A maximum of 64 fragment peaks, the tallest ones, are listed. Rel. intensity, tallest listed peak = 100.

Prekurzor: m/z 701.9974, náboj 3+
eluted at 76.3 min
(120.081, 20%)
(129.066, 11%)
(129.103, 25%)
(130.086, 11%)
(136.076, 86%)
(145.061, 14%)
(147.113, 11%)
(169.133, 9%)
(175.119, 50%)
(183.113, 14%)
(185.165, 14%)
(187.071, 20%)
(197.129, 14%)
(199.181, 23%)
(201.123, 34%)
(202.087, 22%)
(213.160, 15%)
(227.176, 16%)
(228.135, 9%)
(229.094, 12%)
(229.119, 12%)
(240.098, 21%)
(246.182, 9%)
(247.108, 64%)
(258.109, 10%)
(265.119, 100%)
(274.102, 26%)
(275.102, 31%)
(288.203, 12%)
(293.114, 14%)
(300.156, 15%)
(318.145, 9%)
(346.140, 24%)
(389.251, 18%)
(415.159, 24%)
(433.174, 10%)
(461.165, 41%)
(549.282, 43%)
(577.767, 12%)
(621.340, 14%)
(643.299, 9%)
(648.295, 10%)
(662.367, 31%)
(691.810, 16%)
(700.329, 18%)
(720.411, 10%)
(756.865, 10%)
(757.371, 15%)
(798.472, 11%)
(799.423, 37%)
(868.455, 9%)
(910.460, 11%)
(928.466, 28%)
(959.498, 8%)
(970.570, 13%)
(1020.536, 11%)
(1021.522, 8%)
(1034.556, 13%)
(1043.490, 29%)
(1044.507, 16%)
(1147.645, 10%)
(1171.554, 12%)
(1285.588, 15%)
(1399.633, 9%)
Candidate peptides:
* EYADIINNQDEHLC[Carbamidomethyl]TIR (secure, 99%)
Modified residues: carbamidomethylation on C14; Bond coverage: 13 of 16; Observed mass: 2102.970 Da
Fragment assignments:
imm(Y)	136.076
y1	175.119
int(AD)	187.071
int(II-CO)	199.181
int(DI-CO)	201.123
int(II)	227.176
int(IN)	228.135
int(NN)	229.094
int(DI)	229.119
a2	265.119
b2-H2O	275.102
y2	288.203
b2	293.114
int(ADI)	300.156
b3-H2O	346.140
y3	389.251
b4-H2O	461.165
y4	549.282
y9-NH3²⁺	577.767
y10²⁺	643.299
y5	662.367
y11-NH3²⁺	691.810
y11²⁺	700.329
y12²⁺	756.865
y12²⁺ 13C	757.371
y6	799.423
y7-H2O	910.460
y7	928.466
y8	1043.490
y9	1171.554
y10	1285.588
y11	1399.633

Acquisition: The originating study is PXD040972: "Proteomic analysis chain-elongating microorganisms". Conditions of this sample: organism: Clostridium kluyveri-dominated enrichment culture; material: cell pellet; medium: mineral medium. The proteins were cleaved with trypsin. Instrument: Q Exactive; fragmentation: HCD.